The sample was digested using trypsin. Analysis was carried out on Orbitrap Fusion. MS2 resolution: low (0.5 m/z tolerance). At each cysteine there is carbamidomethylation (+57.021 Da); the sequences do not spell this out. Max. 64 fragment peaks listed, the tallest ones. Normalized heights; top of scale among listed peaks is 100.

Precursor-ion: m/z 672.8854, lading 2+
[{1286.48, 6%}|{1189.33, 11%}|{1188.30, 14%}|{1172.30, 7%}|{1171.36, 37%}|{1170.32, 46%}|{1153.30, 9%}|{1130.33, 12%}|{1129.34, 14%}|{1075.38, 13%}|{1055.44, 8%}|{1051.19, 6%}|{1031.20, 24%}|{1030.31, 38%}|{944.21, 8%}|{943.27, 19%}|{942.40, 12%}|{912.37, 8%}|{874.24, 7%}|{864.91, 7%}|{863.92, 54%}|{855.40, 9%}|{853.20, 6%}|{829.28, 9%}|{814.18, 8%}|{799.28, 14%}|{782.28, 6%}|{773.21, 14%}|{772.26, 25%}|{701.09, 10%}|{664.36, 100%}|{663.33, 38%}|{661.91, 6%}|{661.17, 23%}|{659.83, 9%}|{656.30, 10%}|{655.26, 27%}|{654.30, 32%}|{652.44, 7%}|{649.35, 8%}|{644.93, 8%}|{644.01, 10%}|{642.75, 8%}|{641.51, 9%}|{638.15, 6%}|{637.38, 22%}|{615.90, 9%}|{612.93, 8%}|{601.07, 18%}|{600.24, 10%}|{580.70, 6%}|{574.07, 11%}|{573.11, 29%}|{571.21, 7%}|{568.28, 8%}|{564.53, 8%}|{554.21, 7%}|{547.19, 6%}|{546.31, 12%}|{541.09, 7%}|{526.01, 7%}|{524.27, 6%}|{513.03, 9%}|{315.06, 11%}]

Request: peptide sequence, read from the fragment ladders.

A precursor at m/z 672.8854 with charge 2+ means a neutral mass of 1343.756 Da.

y series (read from the C-terminus; start 19.018, water plus a proton):
y 573.11: +554.09 = an open gap
y 799.28: +226.17 = possibly E + P, or L/I + L/I
y 912.37: +113.09 = L/I
y 1075.38: +163.01 = Y
Last y ion to MH+: 269.38 = possibly L/I + R

b series read N-terminus first; origin at a proton (1.007):
b 546.31: +545.30 = an open gap
b 772.26: +225.95 = possibly E + P, or L/I + L/I
b 829.28: +57.02 = G
b 942.40: +113.12 = L/I
b 1055.44: +113.04 = L/I
b 1170.32: +114.88 = D
MH+ minus water minus the last b ion: 156.43 = R

The steps fix (269.38 Da)YL(225.95 Da)GLLDR, where a mass stands for residues that they leave open. L = Leu or Ile.

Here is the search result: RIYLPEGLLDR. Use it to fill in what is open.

Gap 269.38 -> RI (269.185)
Gap 225.95 -> PE (226.095)
The whole peptide comes to 1343.756 Da, against 1343.756 measured.

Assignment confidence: 0.99
Identified fragments: [(573.11, "y5"), (799.28, "y7"), (912.37, "y8"), (1075.38, "y9"), (546.31, "b4"), (772.26, "b6"), (829.28, "b7"), (942.40, "b8"), (1055.44, "b9"), (1170.32, "b10"), (782.28, "y7-NH3"), (574.07, "y5 isotope"), (773.21, "b6 isotope"), (1171.36, "b10 isotope")]